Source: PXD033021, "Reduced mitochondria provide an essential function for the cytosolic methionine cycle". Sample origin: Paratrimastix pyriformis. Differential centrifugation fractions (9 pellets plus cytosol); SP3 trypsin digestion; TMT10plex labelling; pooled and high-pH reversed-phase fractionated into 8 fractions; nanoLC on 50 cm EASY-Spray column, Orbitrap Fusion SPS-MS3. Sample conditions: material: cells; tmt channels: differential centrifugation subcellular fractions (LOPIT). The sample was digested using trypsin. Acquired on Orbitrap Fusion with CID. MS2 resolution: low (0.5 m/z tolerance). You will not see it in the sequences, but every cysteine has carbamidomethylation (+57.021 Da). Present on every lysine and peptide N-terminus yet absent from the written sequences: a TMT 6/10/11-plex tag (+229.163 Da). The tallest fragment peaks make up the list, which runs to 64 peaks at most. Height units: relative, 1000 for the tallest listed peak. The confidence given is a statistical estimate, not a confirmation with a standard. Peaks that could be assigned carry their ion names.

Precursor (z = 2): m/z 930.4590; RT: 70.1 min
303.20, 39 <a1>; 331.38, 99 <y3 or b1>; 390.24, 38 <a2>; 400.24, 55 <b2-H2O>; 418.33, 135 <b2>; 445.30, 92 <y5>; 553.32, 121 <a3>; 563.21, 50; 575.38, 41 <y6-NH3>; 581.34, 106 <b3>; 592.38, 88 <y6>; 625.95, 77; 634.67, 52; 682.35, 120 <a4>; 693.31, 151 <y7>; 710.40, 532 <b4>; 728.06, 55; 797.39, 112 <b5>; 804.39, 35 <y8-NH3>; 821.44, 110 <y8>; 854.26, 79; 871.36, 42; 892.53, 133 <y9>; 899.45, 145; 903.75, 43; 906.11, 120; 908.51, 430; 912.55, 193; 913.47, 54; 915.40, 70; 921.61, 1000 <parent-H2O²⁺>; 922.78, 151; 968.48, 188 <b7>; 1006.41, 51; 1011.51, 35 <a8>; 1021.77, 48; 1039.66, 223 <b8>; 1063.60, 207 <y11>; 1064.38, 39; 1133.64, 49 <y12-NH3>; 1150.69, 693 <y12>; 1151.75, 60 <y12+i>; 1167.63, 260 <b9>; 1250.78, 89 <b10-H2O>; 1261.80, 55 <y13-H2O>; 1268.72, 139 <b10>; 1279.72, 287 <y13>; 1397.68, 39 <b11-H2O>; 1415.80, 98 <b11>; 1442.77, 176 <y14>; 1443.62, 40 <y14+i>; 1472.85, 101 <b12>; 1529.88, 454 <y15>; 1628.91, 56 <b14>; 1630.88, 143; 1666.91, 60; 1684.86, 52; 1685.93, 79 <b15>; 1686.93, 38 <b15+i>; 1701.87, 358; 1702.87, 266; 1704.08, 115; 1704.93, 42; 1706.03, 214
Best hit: TSYESGNAQTFGGVGR (firm)
Mods: only the fixed ones
Molecular formula: C76[13C]4H123N22[15N]O28
Monoisotopic mass: 1858.9012 Da
Share of listed intensity explained: 68%
Protein match: Carbohydrate kinase PfkB domain-containing protein (PAPYR_10544, A0ABQ8UBI0)
Residues: 68-83
Taxon: Paratrimastix pyriformis
Precursor neutral mass: 1858.903 Da